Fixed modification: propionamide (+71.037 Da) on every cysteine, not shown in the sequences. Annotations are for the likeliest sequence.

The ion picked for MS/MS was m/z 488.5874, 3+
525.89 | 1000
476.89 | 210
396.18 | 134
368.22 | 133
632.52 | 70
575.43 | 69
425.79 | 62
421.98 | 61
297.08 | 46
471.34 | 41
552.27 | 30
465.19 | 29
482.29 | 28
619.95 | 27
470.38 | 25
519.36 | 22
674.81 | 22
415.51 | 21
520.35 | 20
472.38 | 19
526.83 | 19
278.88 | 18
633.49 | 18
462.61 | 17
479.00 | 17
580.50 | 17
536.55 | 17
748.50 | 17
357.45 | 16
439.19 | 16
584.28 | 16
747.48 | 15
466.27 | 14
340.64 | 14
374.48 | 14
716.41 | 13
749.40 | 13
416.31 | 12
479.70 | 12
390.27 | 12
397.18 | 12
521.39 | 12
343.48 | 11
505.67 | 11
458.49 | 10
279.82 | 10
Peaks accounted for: {"y4": 552.27, "y7++ +GLK": 425.79, "y8++ +L": 482.29, "y9++ +S": 525.89, "y10++ +V": 575.43, "y11++ +N": 632.52, "b3-H2O": 297.08, "b4-H2O": 396.18, "b4-H2O 13C": 397.18}
Assignment: EANVSLGLKDFDR
Probability correct: 0.99
Modified residues: none
Calculated mass: 1462.7416 Da
Error: -0.8 ppm
Intensity explained: 59%
Bonds covered: 6 of 12
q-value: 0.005
Observed mass: 1462.740 Da
Order taken from the database: E1-A2, G7-K9, D10-R13

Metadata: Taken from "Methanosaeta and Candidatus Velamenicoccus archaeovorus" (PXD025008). Sample conditions: run type: fraction series; organism: Methanosaeta and Candidatus Velamenicoccus archaeovorus (enrichment culture); material: cells; medium: methanogenic medium with limonene as carbon source; extract: 10 000 S pellet (10kS cells); fraction: gel slice 02. Proteolytic enzyme: trypsin. Measured on LTQ Orbitrap Velos (CID). Fragment tolerance: 0.5 m/z.